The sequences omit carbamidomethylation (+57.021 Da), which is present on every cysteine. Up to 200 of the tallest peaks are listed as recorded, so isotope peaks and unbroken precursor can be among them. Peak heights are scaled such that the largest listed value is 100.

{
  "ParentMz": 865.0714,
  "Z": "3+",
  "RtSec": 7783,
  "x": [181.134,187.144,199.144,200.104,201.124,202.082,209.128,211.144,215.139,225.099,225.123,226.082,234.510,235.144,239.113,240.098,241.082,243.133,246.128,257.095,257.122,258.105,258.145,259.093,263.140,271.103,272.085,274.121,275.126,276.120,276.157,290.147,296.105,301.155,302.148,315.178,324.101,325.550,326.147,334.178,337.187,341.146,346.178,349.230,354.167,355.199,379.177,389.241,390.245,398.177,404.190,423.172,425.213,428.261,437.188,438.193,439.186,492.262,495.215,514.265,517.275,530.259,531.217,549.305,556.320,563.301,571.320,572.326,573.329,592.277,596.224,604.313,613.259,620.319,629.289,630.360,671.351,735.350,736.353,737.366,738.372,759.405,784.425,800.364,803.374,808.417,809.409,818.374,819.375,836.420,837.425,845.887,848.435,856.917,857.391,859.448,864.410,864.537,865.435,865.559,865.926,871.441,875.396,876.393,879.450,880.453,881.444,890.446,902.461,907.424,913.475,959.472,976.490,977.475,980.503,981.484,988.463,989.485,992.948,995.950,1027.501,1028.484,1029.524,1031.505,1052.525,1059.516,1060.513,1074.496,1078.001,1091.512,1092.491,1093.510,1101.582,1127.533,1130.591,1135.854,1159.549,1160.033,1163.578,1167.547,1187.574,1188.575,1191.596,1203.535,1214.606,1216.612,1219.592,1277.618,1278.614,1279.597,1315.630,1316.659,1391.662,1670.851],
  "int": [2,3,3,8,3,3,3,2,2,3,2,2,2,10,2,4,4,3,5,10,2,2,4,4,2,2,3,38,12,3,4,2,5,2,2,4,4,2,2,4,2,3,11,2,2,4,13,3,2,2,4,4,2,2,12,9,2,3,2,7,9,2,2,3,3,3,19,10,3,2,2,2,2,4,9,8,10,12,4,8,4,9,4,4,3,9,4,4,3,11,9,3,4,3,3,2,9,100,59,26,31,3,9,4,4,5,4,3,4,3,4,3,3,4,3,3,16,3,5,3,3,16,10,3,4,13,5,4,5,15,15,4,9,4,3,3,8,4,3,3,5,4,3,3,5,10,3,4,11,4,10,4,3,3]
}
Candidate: YTEHSTVGLAQQWDQ(deam)LDQLGM(ox)R (prob. 25%); else YTEHSTVGLAQQ(deam)WDQLDQLGM(ox)R (prob. 15%)
Measured neutral mass: 2592.192 Da
Fragment assignments (best match):
  379.177 y3+
  492.262 y4+
  620.319 y5+
  735.350 y6+
  848.435 y7+
  977.475 y8+
  1092.491 y9+
  803.374 y13++
  531.217 b4+
  818.374 b7+
  875.396 b8+
  1059.516 b10+
  530.259 b10++
  1187.574 b11+
  1315.630 b12+
  315.178 y3-CH4SO+
  428.261 y4-CH4SO+
  556.320 y5-CH4SO+
  302.148 y5-NH3++
  671.351 y6-CH4SO+
  913.475 y8-CH4SO+
  959.472 y8-H2O+
  1074.496 y9-H2O+
  1091.512 y19-H2O++
  800.364 b7-H2O+
  857.391 b8-H2O+
  1127.533 b20-H2O++
  258.145 internal-TVG
  326.147 internal-HST
  425.213 internal-HSTV
  736.353 y6+ M+1
  819.375 b7+ M+1
  876.393 b8+ M+1
  1060.513 b10+ M+1
  1188.575 b11+ M+1

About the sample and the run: Sampled organism(s): Mus musculus. Protease used: trypsin. Instrument: Q Exactive Plus; fragmentation: HCD.